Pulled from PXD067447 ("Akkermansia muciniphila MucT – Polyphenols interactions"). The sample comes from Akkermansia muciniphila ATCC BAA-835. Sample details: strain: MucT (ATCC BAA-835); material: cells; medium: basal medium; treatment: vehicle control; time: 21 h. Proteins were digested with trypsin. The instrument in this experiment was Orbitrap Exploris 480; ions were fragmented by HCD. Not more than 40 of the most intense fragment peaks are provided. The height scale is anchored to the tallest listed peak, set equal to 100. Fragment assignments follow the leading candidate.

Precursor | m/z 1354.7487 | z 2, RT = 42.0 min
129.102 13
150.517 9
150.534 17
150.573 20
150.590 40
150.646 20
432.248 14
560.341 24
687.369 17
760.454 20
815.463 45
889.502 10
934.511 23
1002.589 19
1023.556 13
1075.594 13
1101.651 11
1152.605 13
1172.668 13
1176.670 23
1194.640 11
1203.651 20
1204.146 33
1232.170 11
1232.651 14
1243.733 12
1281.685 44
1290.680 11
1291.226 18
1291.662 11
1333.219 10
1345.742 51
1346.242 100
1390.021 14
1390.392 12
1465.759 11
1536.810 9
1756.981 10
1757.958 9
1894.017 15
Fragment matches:
432.248	y4
560.341	y5
760.454	y7
889.502	y8
1002.589	y9
1101.651	y10
1172.668	y11
1243.733	y12
1756.981	y17
1894.017	y18
1075.594	y20^2
1176.670	y22^2
687.369	b7
815.463	b8
1023.556	b10
1152.605	b11
1465.759	b14
1536.810	b15
1203.651	b23^2
1232.170	b24^2
1281.685	b25^2
129.102	y1-18
934.511	b9-18
1194.640	b23-18^2
1345.742	precursor-18^2
1346.242	precursor-17^2
1204.146	b23^2 M+1
Candidates: {"LGADTTKKHAEEALAAVLESIKEGVK": "99%"}
Mods: none; Molecular formula: C118H202N32O40; Monoisotopic mass: 2707.4756 Da; Precursor mass error: +2.7 ppm; Explained intensity: 75%; Cleavages seen: 18 of 25; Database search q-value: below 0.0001